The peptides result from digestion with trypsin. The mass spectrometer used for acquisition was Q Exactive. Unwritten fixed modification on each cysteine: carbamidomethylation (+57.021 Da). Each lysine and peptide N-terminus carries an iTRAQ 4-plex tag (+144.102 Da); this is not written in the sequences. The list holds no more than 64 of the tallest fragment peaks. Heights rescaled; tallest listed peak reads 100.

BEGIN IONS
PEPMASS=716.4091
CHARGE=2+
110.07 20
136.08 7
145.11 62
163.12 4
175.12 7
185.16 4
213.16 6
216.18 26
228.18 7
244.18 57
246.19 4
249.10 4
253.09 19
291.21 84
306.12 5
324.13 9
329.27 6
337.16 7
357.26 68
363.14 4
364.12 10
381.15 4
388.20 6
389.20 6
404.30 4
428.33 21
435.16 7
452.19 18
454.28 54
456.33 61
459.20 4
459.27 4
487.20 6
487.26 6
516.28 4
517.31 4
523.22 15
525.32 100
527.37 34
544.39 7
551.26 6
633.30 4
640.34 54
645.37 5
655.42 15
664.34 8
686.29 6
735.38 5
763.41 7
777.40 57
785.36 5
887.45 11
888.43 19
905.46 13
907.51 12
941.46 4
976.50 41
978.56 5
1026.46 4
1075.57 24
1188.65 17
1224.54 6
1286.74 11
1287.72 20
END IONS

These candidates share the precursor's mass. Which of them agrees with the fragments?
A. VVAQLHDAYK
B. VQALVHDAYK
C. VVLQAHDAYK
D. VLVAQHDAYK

D, i.e. VLVAQHDAYK. Per candidate, the matched b and y ions number 11 for A, 11 for B, 13 for C and 17 for D.

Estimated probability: 99%
Peaks accounted for: {"y3": 525.32, "y1": 291.21, "b2": 357.26, "whole tag": 145.11, "b3": 456.33, "b1": 244.18, "y5": 777.40, "y4": 640.34, "y2": 454.28, "y7": 976.50, "b4": 527.37, "a1": 216.18, "y8": 1075.57, "a3": 428.33, "H immonium": 110.07, "y6-NH3": 888.43, "int. HD": 253.09, "int. AQHD": 452.19, "y9": 1188.65, "b5": 655.42, "y6": 905.46, "b7": 907.51, "y6-H2O": 887.45, "int. HDA": 324.13, "Y immonium": 136.08, "int. AQH": 337.16, "a2": 329.27, "y5^2": 389.20, "int. LV": 213.16, "int. HDAY": 487.20, "b8": 978.56, "int. LV-CO": 185.16, "int. QHD": 381.15}